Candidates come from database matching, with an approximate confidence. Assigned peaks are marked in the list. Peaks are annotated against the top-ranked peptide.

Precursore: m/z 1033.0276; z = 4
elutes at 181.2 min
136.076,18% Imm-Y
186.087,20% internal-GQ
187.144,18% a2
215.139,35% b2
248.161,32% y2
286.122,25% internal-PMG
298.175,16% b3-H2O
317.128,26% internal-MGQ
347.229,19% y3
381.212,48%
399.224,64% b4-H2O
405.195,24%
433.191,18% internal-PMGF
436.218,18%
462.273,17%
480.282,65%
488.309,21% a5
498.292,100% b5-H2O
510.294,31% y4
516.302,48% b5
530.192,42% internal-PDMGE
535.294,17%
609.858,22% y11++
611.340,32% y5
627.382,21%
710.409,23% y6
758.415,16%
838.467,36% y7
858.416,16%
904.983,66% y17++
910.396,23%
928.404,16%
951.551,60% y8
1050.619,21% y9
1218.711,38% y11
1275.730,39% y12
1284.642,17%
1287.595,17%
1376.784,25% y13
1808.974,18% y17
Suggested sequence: TLTTVPDMGEPSLTLYTAMGQIPMGFTGPAVLQVTYVTK
Conf.: 0.90
Theoretical neutral mass: 4128.0873 Da
Precursor mass error: -1.5 ppm
Share of listed intensity explained: 74%
Cleavages seen: 14 of 38
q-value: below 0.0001
Measured neutral mass: 4128.081 Da
Order not fixed by the main ion series: T1-L2, T3-V5, P6-I22, P23-F26, P29-A30, T38-K39

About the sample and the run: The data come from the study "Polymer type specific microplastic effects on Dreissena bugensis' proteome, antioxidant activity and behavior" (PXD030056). The specimen is from Dreissena rostriformis bugensis. Sample details: material: digestive gland. Peptides were produced with trypsin as the protease. Note that the instrument was Q Exactive HF-X.